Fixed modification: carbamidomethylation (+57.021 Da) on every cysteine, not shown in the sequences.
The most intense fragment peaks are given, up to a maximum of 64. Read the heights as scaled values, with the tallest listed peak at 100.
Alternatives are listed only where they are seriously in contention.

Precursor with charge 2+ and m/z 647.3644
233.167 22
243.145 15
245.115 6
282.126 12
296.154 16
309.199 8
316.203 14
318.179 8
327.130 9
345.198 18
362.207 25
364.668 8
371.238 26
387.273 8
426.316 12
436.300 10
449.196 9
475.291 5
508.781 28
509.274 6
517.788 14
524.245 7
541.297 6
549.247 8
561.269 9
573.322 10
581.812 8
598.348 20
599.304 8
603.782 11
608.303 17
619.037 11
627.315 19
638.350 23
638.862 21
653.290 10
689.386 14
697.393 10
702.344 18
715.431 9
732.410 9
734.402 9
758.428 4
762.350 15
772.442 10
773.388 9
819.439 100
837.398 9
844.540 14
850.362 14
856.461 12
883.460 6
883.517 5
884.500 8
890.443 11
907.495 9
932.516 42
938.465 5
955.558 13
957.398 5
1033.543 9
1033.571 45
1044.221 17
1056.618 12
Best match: FLTLSDMVLVR (secure, 99%)
Mods: none
Error: -1.5 ppm
Share of listed intensity explained: 31%
Backbone bonds with an ion: 5 of 10
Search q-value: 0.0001
Species: Akkermansia muciniphila
Precursor neutral mass: 1292.714 Da
Fragment assignments: y7 819.439, y9 1033.571, y8 932.516, y9-NH3++ 508.781, b3 362.207, a2 233.167, y6 732.410, y3 387.273, b4 475.291

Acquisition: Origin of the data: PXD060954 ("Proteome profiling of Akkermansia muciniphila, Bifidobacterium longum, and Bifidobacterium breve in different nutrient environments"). Source species: Akkermansia muciniphila ATCC BAA-835. Conditions of this sample: strain: ATCC BAA-835; treatment: monoculture; medium: BHI base medium; material: cell pellet; time: 24 h. The protease used was trypsin. Which instrument? timsTOF Pro.